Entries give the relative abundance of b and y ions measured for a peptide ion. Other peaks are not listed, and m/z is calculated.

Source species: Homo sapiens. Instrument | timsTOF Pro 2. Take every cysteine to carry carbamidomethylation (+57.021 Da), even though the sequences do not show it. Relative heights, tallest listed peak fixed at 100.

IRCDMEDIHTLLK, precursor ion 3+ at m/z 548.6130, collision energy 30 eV
260.1969(99) "y2"
306.1974(57) "y5(2+)"
403.1702(53) "b6(2+)"
420.2529(36) "y7(2+)"
460.6837(72) "b7(2+)"
474.3286(12) "y4"
517.2257(49) "b8(2+)"
545.2501(56) "b4"
585.7552(31) "b9(2+)"
611.3875(85) "y5"
636.2790(96) "b10(2+)"
676.2905(100) "b5"
724.4716(33) "y6"
749.3630(26) "b12(2+)"
805.3331(30) "b6"
839.4985(12) "y7"
920.3600(12) "b7"
1033.4441(15) "b8"

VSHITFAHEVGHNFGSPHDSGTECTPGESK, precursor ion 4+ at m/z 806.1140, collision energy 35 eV
324.1666(28) "b3"
437.2507(12) "b4"
447.2350(22) "b8(2+)"
511.7563(86) "b9(2+)"
517.2617(51) "y5"
538.2984(28) "b5"
589.8013(100) "b11(2+)"
618.3093(66) "y6"
658.3307(52) "b12(2+)"
756.4039(51) "b7"
778.3400(46) "y7"
907.3826(46) "y8"
1022.4267(22) "y19(2+)"
1050.9374(88) "y20(2+)"
1065.4517(23) "y10"
1100.4717(14) "y21(2+)"
1152.4838(61) "y11"
1164.9929(92) "y22(2+)"
1267.5107(10) "y12"
1353.0935(22) "b25(2+)"

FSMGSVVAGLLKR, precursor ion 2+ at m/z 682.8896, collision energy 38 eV
303.2139(44) "y2"
423.1697(27) "b4"
529.3820(48) "y4"
586.4035(76) "y5"
609.2701(43) "b6"
657.4406(64) "y6"
708.3385(27) "b7"
756.5090(74) "y7"
855.5775(63) "y8"
942.6095(48) "y9"
999.6309(100) "y10"
1130.6714(26) "y11"

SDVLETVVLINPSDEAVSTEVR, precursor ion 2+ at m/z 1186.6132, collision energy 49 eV
203.0663(46) "b2"
403.2299(53) "y3"
504.2776(56) "y4"
544.2613(59) "b5"
591.3097(100) "y5"
645.3090(70) "b6"
690.3781(9) "y6"
744.3774(44) "b7"
761.4152(34) "y7"
843.4458(26) "b8"
890.4578(53) "y8"
956.5299(47) "b9"
1005.4847(18) "y9"
1069.6140(55) "b10"
1183.6569(22) "b11"
1189.5696(47) "y11"
1303.6124(34) "y12"
1416.6965(30) "y13"
1529.7805(37) "y14"
1628.8490(31) "y15"
1682.8483(20) "b16"

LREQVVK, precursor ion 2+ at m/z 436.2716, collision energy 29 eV
246.1812(5) "y2"
270.1924(3) "b2"
345.2496(1) "y3"
399.2350(16) "b3"
473.3082(5) "y4"
527.2936(100) "b4"
602.3508(7) "y5"
626.3621(41) "b5"
725.4305(6) "b6"
758.4519(2) "y6"

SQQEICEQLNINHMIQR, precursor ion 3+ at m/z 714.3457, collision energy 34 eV
344.1565(68) "b3"
473.1991(65) "b4"
513.2691(32) "y8(2+)"
547.3021(32) "y4"
684.3610(64) "y5"
698.3617(31) "y11(2+)"
778.3770(100) "y12(2+)"
834.9191(94) "y13(2+)"
875.3564(14) "b7"
963.4697(38) "y15(2+)"
1025.5309(31) "y8"
1266.6736(33) "y10"
1555.7468(15) "y12"

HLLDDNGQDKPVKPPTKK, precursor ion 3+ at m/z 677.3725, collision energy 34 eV
376.2554(14) "y3"
479.2613(30) "b4"
511.8397(51) "y9(2+)"
569.3531(13) "y10(2+)"
570.3610(52) "y5"
661.8932(100) "y12(2+)"
666.8307(56) "b12(2+)"
779.4046(16) "b14(2+)"
797.5244(39) "y7"
890.4836(43) "y16(2+)"
893.4112(48) "b8"
894.5771(29) "y8"
1008.4381(71) "b9"

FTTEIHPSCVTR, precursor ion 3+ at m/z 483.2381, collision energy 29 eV
360.1789(52) "y6(2+)"
375.2350(5) "y3"
428.7083(63) "y7(2+)"
535.2657(13) "y4"
549.7717(18) "y9(2+)"
592.2977(5) "b5"
600.2955(10) "y10(2+)"
622.2977(29) "y5"
650.8193(31) "y11(2+)"
719.3505(100) "y6"
856.4094(12) "y7"
969.4935(12) "y8"
1098.5360(22) "y9"